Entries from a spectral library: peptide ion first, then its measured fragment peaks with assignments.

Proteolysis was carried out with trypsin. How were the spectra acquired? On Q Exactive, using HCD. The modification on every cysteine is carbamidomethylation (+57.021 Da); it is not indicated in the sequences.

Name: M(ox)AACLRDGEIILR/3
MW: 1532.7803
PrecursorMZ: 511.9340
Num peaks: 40
120.0801 41
127.0860 132
133.0423 30 imm(C(cam))
136.0744 42
153.0649 40
155.0805 70 b2-CH4SO
173.0912 100
175.1179 247 y1
191.0837 219 a2
198.1226 41
199.1794 31 II-CO internal
219.0780 122 b2
226.1165 38 b3-CH4SO
227.1743 50 II internal
232.0732 35 AC internal
271.1745 60 y2-NH3
286.1733 28
288.2009 85 y2
401.2842 151 y3
466.2464 146
484.2495 37
484.5875 43
486.2829 91 y8 2+
490.5982 386 precursor-CH4SO 3+
514.3688 149 y4
542.8235 127 y9 2+
583.3525 84
614.3276 51 y10-NH3 2+
622.8386 370 y10 2+
658.3572 721 y11 2+
663.3495 29
693.8751 362 y12 2+
698.8673 999
700.4252 68 y6
782.3194 29
815.4581 78 y7
883.3655 52
911.3649 53
954.5204 43
1028.5054 30
Reliability: firm

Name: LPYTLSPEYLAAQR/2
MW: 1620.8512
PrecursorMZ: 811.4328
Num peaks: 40
136.0752 107 imm(Y)
175.1185 53 y1
183.1485 125 a2
211.1436 180 b2
233.1277 142 PY-CO internal
261.1224 132 PY internal
265.1171 42 YT internal
344.1593 164 PYT-H2O internal
360.1903 30
362.1697 219 PYT internal
374.2077 106 b3
431.2292 34
445.2505 58 y4
447.2641 48
457.2436 149 b4-H2O
474.2487 44 y8 2+
475.2538 183 b4
526.2648 30
544.2729 72
558.3355 31 y5
560.3411 85 a5
562.2854 63 PYTLS internal
570.3267 33 b5-H2O
588.3408 48 b5
657.3569 46 b6-H2O
675.3702 41 b6
721.3956 97 y6
745.8936 56
746.3810 48 y13-NH3 2+
754.8851 53 y13 2+
755.3910 57 y13 2+ 13C
802.9300 33
850.4502 38
947.4918 999 y8
1034.5234 856 y9
1147.6066 346 y10
1248.6555 427 b11
1411.7179 298 y12
1508.7577 35 y13
1509.7725 35 y13 13C
Reliability: firm

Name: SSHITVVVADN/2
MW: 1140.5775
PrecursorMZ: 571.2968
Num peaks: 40
84.0811 132
86.0967 318 imm(L/I)
87.0556 188 imm(N)
88.0396 55 imm(D)
92.0503 62
101.0712 67
110.0713 111 imm(H)
120.0808 132
129.1021 323
133.0505 50
133.0606 999 y1
136.0754 129
143.1177 51 VA-CO internal
147.1128 84
171.1119 102 VA internal
172.1329 49
175.1184 100
185.0546 52
187.0716 122 AD internal
213.0499 96
230.0765 138 y2-H2O
231.0603 246 y2-NH3
248.0874 372 y2
251.1502 57 HI internal
255.1450 60
272.1707 53
286.1393 95 VAD internal
294.1188 57 b3-H2O
301.1136 73 y3-H2O
312.1294 254 b3
319.1239 97 y3
425.2131 241 b4
508.2491 132 b5-H2O
526.2612 224 b5
607.3191 394 b6-H2O
625.3297 297 b6
696.3979 65 a7
706.3902 100 b7-H2O
724.3974 440 b7
823.4598 101 b8
Reliability: firm